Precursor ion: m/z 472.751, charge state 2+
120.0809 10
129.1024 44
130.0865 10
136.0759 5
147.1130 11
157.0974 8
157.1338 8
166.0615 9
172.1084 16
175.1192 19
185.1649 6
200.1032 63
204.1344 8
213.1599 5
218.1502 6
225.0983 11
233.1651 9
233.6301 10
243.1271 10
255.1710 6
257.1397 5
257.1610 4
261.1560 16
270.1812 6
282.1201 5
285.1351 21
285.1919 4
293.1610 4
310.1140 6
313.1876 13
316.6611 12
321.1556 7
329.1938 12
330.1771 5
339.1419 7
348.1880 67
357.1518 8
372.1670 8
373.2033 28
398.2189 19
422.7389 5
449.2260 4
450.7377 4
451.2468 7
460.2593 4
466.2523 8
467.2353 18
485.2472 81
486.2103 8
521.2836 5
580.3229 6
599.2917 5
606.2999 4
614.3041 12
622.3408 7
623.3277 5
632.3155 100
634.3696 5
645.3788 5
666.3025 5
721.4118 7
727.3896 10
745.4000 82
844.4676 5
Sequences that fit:
* [Carbamyl]-GVLFHSGGK (0.99)
Elemental formula: C42H65N13O12
Bonds covered: 8 of 8
Source protein: Platelet-activating factor acetylhydrolase IB subunit beta (PAFAH1B1, P43034)
Residues: 343-351
Organism: Homo sapiens
Order taken from the database: none
Peak labels:
120.0809 10 F immonium
129.1024 44 y1-H2O
130.0865 10 y1-NH3
136.0759 5 ?
147.1130 11 y1
157.0974 8 ?
157.1338 8 ?
166.0615 9 ?
172.1084 16 a2
175.1192 19 ?
185.1649 6 internal VL-CO
200.1032 63 b2
204.1344 8 y2
213.1599 5 internal VL
218.1502 6 ?
225.0983 11 internal HS
233.1651 9 ?
233.6301 10 ?
243.1271 10 y5 2+
255.1710 6 ?
257.1397 5 internal FH-CO
257.1610 4 ?
261.1560 16 y3
270.1812 6 ?
282.1201 5 internal HSG
285.1351 21 internal FH
285.1919 4 a3
293.1610 4 ?
310.1140 6 ?
313.1876 13 b3
316.6611 12 y6 2+
321.1556 7 ?
329.1938 12 ?
330.1771 5 y4-H2O
339.1419 7 internal HSGG
348.1880 67 y4
357.1518 8 ?
372.1670 8 internal FHS
373.2033 28 y7 2+
398.2189 19 internal LFH
422.7389 5 y8 2+
449.2260 4 ?
450.7377 4 ?
451.2468 7 ?
460.2593 4 b4
466.2523 8 ?
467.2353 18 y5-H2O
485.2472 81 y5
486.2103 8 ?
521.2836 5 ?
580.3229 6 ?
599.2917 5 ?
606.2999 4 ?
614.3041 12 y6-H2O
622.3408 7 ?
623.3277 5 ?
632.3155 100 y6
634.3696 5 ?
645.3788 5 ?
666.3025 5 ?
721.4118 7 ?
727.3896 10 y7-H2O
745.4000 82 y7
844.4676 5 y8

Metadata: The analysed material came from Homo sapiens. Sample conditions: clinical group: histologically normal; time: adult; material: natural killer cells; extract: basic reversed-phase peptide fractionation; method: basic reversed-phase fractionation, LTQ Orbitrap Elite; fraction: 08. The protease used was trypsin. The fragments were produced by HCD.